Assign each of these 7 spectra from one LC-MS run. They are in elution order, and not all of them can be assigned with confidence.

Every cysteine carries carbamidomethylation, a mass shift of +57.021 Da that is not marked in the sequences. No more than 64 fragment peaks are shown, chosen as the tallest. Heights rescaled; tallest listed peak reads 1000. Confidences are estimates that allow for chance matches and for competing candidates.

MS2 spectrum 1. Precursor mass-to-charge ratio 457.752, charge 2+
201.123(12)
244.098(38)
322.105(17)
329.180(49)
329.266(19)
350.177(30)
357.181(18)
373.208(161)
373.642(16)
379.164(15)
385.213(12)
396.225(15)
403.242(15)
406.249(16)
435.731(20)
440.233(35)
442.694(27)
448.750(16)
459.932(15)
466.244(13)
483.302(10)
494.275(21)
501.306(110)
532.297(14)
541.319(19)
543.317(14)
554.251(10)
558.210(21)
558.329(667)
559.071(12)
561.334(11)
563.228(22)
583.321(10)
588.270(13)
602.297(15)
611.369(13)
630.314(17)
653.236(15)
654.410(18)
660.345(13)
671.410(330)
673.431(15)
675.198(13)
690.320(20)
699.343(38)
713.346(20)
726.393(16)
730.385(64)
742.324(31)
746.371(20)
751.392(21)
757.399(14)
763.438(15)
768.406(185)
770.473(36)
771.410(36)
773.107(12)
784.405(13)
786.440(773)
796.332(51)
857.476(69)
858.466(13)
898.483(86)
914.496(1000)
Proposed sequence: GADIGKPEK, firm
Elemental formula: C39H67N11O14
Calculated mass: 913.4869 Da
Precursor neutral mass: 913.489 Da
Peaks accounted for: {"b3": 244.098, "b4": 357.181, "y3": 373.208, "y7-NH3++": 385.213, "precursor-H2O++": 448.750, "y4-H2O": 483.302, "y4": 501.306, "y5": 558.329, "y6": 671.410, "y7": 786.440, "y8": 857.476, "precursor": 914.496}

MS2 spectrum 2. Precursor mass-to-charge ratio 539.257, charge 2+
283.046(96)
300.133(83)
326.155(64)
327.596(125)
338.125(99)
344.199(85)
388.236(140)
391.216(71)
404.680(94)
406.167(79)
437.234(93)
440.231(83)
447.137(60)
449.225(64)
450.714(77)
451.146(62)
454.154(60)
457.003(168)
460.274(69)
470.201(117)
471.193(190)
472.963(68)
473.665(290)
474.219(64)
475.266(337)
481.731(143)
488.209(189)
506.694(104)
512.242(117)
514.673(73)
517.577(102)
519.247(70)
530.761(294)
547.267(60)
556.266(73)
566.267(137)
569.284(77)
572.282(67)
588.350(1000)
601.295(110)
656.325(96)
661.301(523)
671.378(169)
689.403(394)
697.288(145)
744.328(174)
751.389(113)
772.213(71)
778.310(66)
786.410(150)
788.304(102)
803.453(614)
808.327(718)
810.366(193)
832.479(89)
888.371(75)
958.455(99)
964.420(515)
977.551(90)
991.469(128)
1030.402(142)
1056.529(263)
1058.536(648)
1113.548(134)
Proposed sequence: LGVM[+15.9949]DDAANR, good
Elemental formula: C42H72N14O17S
Calculated mass: 1076.4921 Da
Precursor neutral mass: 1076.499 Da
Peaks accounted for: {"y6": 661.301, "y7-CH4SO": 744.328, "y7": 808.327, "y9": 964.420}
Probable co-eluting peptide: SGQNTLSVGGR/2 at m/z 538.28, with y5 475.266, b5 488.209, y6 588.350, b6 601.295

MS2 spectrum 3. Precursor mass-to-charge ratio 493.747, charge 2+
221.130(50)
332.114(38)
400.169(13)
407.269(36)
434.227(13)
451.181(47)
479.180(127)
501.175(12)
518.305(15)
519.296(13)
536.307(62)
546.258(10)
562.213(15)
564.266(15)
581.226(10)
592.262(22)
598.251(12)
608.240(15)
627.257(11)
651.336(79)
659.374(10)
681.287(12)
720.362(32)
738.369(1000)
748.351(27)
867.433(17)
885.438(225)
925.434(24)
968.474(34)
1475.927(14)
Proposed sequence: TFSDEFLK, firm
Elemental formula: C46H67N9O15
Calculated mass: 985.4757 Da
Source protein: WW domain-containing oxidoreductase (AM587_10010599, W2IX49)
Precursor neutral mass: 985.479 Da
Peaks accounted for: {"a2": 221.130, "y3": 407.269, "b4": 451.181, "internal-FSDE": 479.180, "y4-H2O": 518.305, "y4": 536.307, "b5-H2O": 562.213, "y5": 651.336, "y6-H2O": 720.362, "y6": 738.369, "y7-H2O": 867.433, "y7": 885.438}

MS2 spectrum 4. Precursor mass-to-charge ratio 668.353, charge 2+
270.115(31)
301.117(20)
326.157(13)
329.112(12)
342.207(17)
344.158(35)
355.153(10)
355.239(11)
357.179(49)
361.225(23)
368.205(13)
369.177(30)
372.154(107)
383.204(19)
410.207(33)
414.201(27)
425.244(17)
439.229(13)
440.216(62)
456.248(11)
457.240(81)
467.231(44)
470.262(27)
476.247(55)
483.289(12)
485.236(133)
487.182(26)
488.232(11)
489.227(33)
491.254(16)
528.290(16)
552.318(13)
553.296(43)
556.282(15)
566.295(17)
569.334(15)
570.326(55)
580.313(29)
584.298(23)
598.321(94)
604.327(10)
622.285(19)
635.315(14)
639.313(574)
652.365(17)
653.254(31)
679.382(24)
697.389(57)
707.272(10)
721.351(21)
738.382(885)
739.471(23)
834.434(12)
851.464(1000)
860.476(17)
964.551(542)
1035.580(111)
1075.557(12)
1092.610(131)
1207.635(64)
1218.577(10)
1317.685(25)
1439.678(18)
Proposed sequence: GADGALLVYDVSR, firm
Elemental formula: C58H94N16O20
Calculated mass: 1334.6830 Da
Source protein: Ras-related protein RABB1b (AM587_10017440, W2JHH1)
Precursor neutral mass: 1334.691 Da
Peaks accounted for: {"b4": 301.117, "a5": 344.158, "internal-DGAL": 357.179, "y3": 361.225, "b5": 372.154, "a6": 457.240, "b6-H2O": 467.231, "y4": 476.247, "b6": 485.236, "internal-LVYD": 491.254, "a7": 570.326, "b7-H2O": 580.313, "b7": 598.321, "y11++": 604.327, "y5-NH3": 622.285, "y5": 639.313, "b8-H2O": 679.382, "b8": 697.389, "y6-NH3": 721.351, "y6": 738.382, "y7-NH3": 834.434, "y7": 851.464, "y8": 964.551, "y9": 1035.580, "y10": 1092.610, "y11": 1207.635}

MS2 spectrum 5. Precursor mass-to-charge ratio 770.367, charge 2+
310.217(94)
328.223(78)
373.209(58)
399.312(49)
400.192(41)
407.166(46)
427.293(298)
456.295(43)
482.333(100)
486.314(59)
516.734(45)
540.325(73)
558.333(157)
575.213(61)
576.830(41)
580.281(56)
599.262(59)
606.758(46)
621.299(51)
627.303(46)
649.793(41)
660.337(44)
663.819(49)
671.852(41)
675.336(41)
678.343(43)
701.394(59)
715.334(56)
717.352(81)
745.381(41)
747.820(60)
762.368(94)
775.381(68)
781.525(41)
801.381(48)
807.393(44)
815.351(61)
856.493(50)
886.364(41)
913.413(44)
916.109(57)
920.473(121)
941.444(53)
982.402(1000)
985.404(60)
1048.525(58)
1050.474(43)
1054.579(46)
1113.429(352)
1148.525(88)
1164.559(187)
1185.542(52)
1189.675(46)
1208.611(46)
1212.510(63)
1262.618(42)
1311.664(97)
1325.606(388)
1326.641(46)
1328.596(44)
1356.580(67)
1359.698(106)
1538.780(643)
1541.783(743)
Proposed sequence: LTLVMPDTM[+15.9949]SMER, tentative; LTLVMPDTMSM[+15.9949]ER, speculative
The site of the modification is ambiguous.
Precursor neutral mass: 1538.719 Da
Peaks accounted for (top candidate): {"b3-H2O": 310.217, "b3": 328.223, "b4": 427.293, "b5-H2O": 540.325, "b5": 558.333, "y10++": 606.758, "y8": 982.402, "y9": 1113.429, "y10": 1212.510, "y11": 1325.606}

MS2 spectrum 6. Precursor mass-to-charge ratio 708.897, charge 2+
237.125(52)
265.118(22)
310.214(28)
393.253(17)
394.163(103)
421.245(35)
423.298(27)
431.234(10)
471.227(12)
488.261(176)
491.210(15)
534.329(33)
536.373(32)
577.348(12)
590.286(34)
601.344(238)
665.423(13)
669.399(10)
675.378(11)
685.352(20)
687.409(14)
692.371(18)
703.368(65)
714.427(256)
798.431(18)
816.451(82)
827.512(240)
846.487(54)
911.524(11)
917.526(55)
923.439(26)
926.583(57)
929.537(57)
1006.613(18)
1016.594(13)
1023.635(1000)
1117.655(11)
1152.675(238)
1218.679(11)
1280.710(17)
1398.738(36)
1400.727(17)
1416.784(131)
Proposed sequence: TYEPVLLLGQQR, firm
Elemental formula: C64H105N17O19
Calculated mass: 1415.7773 Da
Precursor neutral mass: 1415.779 Da
Peaks accounted for: {"a2": 237.125, "b2": 265.118, "internal-PVL": 310.214, "b3": 394.163, "internal-PVLL": 423.298, "y3": 431.234, "y4-NH3": 471.227, "y4": 488.261, "b4": 491.210, "b5": 590.286, "y5": 601.344, "a6": 675.378, "b6-H2O": 685.352, "b6": 703.368, "y6": 714.427, "b7": 816.451, "y7": 827.512, "b8-H2O": 911.524, "y8": 926.583, "b8": 929.537, "y9-NH3": 1006.613, "y9": 1023.635, "y10": 1152.675, "precursor": 1416.784}

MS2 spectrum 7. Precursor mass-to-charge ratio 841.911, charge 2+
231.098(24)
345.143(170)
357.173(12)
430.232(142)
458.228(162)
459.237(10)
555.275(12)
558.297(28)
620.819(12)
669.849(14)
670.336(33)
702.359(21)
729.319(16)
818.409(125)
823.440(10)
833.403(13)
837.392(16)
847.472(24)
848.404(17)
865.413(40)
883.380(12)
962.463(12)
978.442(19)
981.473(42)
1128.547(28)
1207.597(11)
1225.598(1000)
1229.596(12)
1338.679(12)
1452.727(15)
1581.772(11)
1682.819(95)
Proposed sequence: TENIPFYPYFYTK, firm
Elemental formula: C84H111N15O22
Calculated mass: 1681.8028 Da
Source protein: Cytochrome b (cob, A0A222AK31)
Precursor neutral mass: 1681.807 Da
Peaks accounted for: {"b2": 231.098, "b3": 345.143, "a4": 430.232, "b4": 458.228, "b5": 555.275, "y4": 558.297, "y10++": 669.849, "b6": 702.359, "y6": 818.409, "precursor-NH3++": 833.403, "b7": 865.413, "b8": 962.463, "y7": 981.473, "y8": 1128.547, "y9-H2O": 1207.597, "y9": 1225.598, "y10": 1338.679, "y11": 1452.727, "y12": 1581.772, "precursor": 1682.819}

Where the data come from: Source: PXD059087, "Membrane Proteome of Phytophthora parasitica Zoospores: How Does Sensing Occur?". Organism of origin: Phytophthora nicotianae. Conditions of this sample: material: zoospore flagella membrane fraction; time: zoospore stage; medium: V8 liquid medium, then 2% water agar for 7 days, zoospores released in water; extract: membrane-enriched (Mem-PER), SDS-PAGE gel band in-gel tryptic digest. Proteins were subjected to digestion with trypsin. Instrument used: timsTOF Pro.